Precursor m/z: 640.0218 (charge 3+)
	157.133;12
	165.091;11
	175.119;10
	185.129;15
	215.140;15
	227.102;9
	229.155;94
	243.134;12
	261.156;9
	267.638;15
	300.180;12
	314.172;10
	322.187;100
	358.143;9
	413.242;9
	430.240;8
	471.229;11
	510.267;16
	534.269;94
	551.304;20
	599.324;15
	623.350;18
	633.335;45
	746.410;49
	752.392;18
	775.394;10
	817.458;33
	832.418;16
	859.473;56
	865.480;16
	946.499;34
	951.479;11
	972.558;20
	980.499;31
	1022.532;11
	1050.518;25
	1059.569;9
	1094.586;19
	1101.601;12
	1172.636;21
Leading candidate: FLKPEMLIEALVPDFR [high]
Mods: none
Chemical formula: C91H144N20O23S
Theoretical neutral mass: 1917.0434 Da
Mass error: +0.1 ppm
Explained intensity: 57%
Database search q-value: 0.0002
Order taken from the database: F1-L2, K3-L7, P13-D14
Ion assignments: y1 at 175.119; y2 at 322.187; y4 at 534.269; y4 2+ at 267.638; y5 at 633.335; y7 at 817.458; y8 at 946.499; b2 at 261.156; b7 at 859.473; b7 2+ at 430.240; b8 at 972.558; b9 at 1101.601; b9 2+ at 551.304; b10 at 1172.636; int IE-CO at 215.140; int PE at 227.102; int IE at 243.134; int IEA at 314.172; int PEM at 358.143; int PEML at 471.229
Further peaks fit a co-eluting peptide: LALDLEIATYR/2 at m/z 639.36, with b2 at 185.129; b4 at 413.242; y4 at 510.267; y5 at 623.350; y6 at 752.392; y7 at 865.480; y8 at 980.499

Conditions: Sample: Arabidopsis thaliana. Sample details: material: cell suspension culture; extract: GSrhino affinity purification, on-bead digest. Proteins were proteolysed with trypsin. Run on Q Exactive.